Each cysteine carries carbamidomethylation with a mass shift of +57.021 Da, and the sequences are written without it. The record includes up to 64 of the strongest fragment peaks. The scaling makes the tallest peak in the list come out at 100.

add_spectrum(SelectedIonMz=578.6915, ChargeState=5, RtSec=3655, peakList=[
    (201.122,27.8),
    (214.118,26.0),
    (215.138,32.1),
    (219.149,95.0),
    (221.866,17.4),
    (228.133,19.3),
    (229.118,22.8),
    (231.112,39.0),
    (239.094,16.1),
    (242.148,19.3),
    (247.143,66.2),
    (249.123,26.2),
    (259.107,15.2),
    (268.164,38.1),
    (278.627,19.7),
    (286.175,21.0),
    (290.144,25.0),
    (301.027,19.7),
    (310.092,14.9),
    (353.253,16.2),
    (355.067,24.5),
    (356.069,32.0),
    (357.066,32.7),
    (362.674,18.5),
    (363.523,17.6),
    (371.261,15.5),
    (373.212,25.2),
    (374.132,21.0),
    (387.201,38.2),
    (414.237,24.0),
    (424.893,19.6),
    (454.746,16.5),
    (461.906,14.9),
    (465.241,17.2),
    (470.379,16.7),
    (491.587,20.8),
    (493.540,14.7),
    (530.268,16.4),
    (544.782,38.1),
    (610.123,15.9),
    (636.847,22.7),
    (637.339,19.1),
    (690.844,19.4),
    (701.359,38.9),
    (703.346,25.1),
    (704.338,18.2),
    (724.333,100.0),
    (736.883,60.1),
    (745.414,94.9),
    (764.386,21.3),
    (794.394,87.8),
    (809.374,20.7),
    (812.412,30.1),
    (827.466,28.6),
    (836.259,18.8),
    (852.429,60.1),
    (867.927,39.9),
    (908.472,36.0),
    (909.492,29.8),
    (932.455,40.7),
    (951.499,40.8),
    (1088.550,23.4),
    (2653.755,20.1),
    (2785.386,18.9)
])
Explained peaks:
ion	m/z
y2 +DR	290.144
y4++ +HE	278.627
y6 +PA	724.333
y6++	362.674
y7 +K	852.429
y8 +V	951.499
y9 +H	1088.550
y9++	544.782
y9+++	363.523
y11++ +AL	636.847
y11+++	424.893
y12++ +E	701.359
y13++ +A	736.883
y13+++	491.587
y14++ +D	794.394
y15++ +F	867.927
y16++ +E	932.455
b3 +LAT	286.175
b3-H2O	268.164
b8-H2O	812.412
Matches:
1) LATIQTDSPVEFDAEALHVKPAHEDR, probability 99%
Formula: C126H197N35O43
Monoisotopic mass: 2888.4305 Da
Intensity explained: 39%
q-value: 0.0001
Protein match: DNA polymerase I (polA, A0A0K2GIU7)
Protein positions: 238-263
Order not fixed by the main ion series: L1-T3, I4-V10, A16-L17, P21-A22, H23-E24, D25-R26

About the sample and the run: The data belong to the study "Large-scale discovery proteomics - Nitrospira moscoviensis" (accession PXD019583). Material from Nitrospira moscoviensis was analysed. Sample details: run type: fraction series; strain: M-1; genome: NZ_CP011801.1; material: cells; medium: NOB mineral salts medium with nitrite; setting: membrane bioreactor, steady state; extract: soluble protein fraction, high pH reversed-phase fractionated; fraction: high pH fraction 4. Proteolysis was carried out with trypsin. What were the spectra measured on? Q Exactive.